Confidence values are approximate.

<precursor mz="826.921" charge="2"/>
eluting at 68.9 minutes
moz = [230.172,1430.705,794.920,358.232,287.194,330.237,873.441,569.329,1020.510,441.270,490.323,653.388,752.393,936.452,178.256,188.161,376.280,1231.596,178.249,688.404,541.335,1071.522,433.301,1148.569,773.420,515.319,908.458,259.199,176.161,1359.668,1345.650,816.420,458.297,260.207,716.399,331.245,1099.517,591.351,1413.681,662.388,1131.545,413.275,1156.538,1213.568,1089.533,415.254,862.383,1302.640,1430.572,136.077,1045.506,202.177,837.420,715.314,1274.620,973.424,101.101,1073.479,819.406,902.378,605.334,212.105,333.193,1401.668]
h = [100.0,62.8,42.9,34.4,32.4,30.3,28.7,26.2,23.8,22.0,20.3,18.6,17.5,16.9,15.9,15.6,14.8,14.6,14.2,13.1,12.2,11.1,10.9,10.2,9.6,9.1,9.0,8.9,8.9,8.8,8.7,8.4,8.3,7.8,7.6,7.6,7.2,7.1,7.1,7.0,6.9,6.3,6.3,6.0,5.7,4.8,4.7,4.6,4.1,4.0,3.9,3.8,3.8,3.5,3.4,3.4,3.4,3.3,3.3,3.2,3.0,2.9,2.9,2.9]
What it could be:
1. (tmt)-GAM(ox)QFGM(diox)YGGK(tmt), 0.90
Intensity explained: 61% | Bonds covered: 10 of 10 | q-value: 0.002 | Protein match: Uroporphyrinogen decarboxylase (URO-D) domain-containing protein (Dhaf_0721, B8FVZ9) | Protein's organism: Desulfitobacterium hafniense | Measured neutral mass: 1651.827 Da | Order not shown by the fragments: none
Assignments: Y immonium 136.077 | whole tag 230.172 | a1 259.199 | b1 287.194 | a2 330.237 | b2 358.232 | y1 376.280 | y2 433.301 | b3-CH4SO 441.270 | y3 490.323 | b4-CH4SO 569.329 | y4 653.388 | b5-CH4SO 716.399 | b6-CH4SO 773.420 | parent-CH4SO++ 794.920 | y5 816.420 | b6-H2O 819.406 | b6 837.420 | y6 873.441 | b7-CH4SO 936.452 | y7 1020.510 | b8-CH4SO 1099.517 | y8-NH3 1131.545 | y8 1148.569 | b9-CH4SO 1156.538 | b10-CH4SO 1213.568 | y10-CH4SO 1302.640

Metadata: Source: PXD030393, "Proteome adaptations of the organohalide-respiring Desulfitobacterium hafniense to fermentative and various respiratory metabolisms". The biological source of the sample is Desulfitobacterium hafniense DCB-2. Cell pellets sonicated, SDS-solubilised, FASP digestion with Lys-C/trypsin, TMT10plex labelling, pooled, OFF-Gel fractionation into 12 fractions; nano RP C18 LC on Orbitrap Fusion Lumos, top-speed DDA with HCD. Experimental condition: strain: DCB-2; material: cells; extract: OFF-Gel peptide fraction; fraction: 12. Protease for the digest: trypsin. Acquisition details: instrument Orbitrap Fusion Lumos, fragmentation HCD.